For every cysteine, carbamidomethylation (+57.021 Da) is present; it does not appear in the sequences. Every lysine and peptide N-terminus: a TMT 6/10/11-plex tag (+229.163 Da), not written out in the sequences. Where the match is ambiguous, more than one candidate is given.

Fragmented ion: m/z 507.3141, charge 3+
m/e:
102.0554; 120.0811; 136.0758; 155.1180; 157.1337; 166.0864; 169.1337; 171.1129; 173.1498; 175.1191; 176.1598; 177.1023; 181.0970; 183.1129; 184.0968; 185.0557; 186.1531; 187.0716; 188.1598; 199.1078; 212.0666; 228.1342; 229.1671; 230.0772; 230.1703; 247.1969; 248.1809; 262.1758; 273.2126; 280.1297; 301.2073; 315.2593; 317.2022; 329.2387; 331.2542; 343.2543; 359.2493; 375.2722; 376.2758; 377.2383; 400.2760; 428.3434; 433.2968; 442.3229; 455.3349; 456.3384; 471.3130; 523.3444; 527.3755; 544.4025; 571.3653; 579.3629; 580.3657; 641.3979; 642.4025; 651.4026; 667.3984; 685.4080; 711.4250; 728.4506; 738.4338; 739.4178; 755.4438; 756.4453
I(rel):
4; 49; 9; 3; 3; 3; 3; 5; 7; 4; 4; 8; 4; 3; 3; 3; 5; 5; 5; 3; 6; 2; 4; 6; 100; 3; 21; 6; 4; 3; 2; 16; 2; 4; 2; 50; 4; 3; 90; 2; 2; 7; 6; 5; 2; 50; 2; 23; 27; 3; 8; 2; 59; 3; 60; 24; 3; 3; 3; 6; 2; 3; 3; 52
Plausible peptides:
* LIADNIAGFK (99%)
Modifications: only the fixed ones
Error: +1.9 ppm
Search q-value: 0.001
Interpreted peaks: {"imm. F": 120.0811, "int(AD)": 187.0716, "int(NI)": 228.1342, "int(DN)": 230.0772, "tag ion": 230.1703, "y2²⁺": 262.1758, "a1": 315.2593, "b1": 343.2543, "y1-NH3": 359.2493, "y1": 376.2758, "a2": 428.3434, "b2": 456.3384, "y2": 523.3444, "b3": 527.3755, "y3": 580.3657, "b4": 642.4025, "y4": 651.4026, "a5": 728.4506, "b5-H2O": 738.4338, "b5-NH3": 739.4178, "b5": 756.4453}

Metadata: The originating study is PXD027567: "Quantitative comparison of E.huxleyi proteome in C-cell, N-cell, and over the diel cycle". The sample derives from Emiliania huxleyi. The peptides result from digestion with trypsin. Fragmentation: HCD; instrument: Q Exactive HF.